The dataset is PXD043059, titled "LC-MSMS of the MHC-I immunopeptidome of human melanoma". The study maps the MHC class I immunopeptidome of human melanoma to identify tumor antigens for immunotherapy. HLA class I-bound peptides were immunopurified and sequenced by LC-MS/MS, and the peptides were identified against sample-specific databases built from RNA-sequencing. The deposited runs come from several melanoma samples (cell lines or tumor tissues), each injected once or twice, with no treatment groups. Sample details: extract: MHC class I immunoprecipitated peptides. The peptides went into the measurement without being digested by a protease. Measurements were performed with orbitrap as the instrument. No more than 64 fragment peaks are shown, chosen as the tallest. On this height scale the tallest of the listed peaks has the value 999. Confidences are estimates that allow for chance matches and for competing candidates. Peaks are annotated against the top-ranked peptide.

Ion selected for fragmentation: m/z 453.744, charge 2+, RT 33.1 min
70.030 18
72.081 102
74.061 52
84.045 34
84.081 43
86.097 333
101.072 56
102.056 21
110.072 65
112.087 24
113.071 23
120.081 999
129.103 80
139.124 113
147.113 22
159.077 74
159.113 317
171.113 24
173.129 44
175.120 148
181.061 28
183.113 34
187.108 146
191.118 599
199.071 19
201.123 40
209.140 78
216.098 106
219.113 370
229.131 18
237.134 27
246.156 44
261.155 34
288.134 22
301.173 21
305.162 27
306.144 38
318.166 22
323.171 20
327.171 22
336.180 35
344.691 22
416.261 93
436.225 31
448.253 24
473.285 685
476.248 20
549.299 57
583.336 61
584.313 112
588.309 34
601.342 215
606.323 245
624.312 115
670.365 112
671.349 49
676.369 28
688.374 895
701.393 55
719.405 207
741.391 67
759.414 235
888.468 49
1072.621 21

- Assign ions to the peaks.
  175.12	y1 +R
246.16	y2 +A
416.26	y4 +GL
473.29	y5 +G
601.34	y6 +Q
301.17	y6++
688.37	y7 +S
344.69	y7++
759.41	y8 +A
219.11	b2 +FA
306.14	b3 +S
229.13	y2-NH3
584.31	y6-NH3
670.37	y7-H2O
671.35	y7-NH3
336.18	y7-NH3++
741.39	y8-H2O
288.13	b3-H2O
191.12	a2
159.08	internal AS
171.11	internal GL
216.10	internal SQ
84.05	immonium Q-NH3
86.10	immonium L/I
101.07	immonium Q
112.09	immonium R-NH3
120.08	immonium F

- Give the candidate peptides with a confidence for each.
  * FASQGGLAR | 99%